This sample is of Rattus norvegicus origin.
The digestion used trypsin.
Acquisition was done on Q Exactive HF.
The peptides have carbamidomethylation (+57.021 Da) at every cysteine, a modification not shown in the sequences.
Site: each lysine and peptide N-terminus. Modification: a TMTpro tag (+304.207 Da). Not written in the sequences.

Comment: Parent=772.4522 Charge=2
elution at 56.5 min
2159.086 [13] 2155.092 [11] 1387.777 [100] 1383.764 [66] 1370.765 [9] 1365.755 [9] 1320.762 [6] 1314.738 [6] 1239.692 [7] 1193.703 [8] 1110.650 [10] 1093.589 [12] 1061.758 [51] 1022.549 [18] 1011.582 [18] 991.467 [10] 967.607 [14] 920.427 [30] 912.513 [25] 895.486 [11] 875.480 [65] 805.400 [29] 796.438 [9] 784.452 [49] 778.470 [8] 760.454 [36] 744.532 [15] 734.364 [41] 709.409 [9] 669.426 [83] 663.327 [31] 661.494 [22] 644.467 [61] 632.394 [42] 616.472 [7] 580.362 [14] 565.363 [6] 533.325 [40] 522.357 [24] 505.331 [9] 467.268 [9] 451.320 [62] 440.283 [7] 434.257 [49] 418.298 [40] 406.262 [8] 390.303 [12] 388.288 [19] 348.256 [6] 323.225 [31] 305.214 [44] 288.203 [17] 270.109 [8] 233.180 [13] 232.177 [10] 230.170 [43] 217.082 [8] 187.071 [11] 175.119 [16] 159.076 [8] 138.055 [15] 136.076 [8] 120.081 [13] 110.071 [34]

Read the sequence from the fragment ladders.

The 2+ precursor at m/z 772.4522 corresponds to a neutral mass of 1542.890 Da.

Here is the y series, read from the C-terminus and starting from water plus a proton (19.018):
y1 451.320: +432.302 = K(+304.21)
y2 522.357: +71.037 = A
y3 669.426: +147.069 = F
y4 784.452: +115.026 = possibly D
y5 912.513: +128.061 = Q
y6 1011.582: +99.069 = V
y7 1110.650: +99.068 = V
Final y -> MH+: 433.25 = E with the terminal +304.21

b series, N-terminal end first, starting from the mass of a proton (1.007):
b1 434.257: +433.250 = E with the terminal +304.21
b2 533.325: +99.068 = V
b3 632.394: +99.069 = V
b4 760.454: +128.060 = Q
b5 875.480: +115.026 = possibly D
b6 1022.549: +147.069 = F
b7 1093.589: +71.040 = A
Going from the last b ion to the whole peptide (MH+ minus water): 432.30 = K(+304.21)

That gives EVVQ[115.026]FAK; these steps do not settle the rest.

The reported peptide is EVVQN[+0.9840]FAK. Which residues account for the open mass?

N[+0.9840] weighs 115.027, for the gap of 115.026.
Peptide mass: 1542.890 Da (calculated).

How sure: 99%
Fragment ions:
- 451.32: y1
- 522.36: y2
- 669.43: y3
- 784.45: y4
- 912.51: y5
- 1011.58: y6
- 1110.65: y7
- 434.26: b1
- 533.33: b2
- 632.39: b3
- 760.45: b4
- 875.48: b5
- 1022.55: b6
- 1093.59: b7
- 895.49: y5-NH3
- 406.26: a1
- 505.33: a2
- 120.08: immonium F
- 305.21: cleaved tag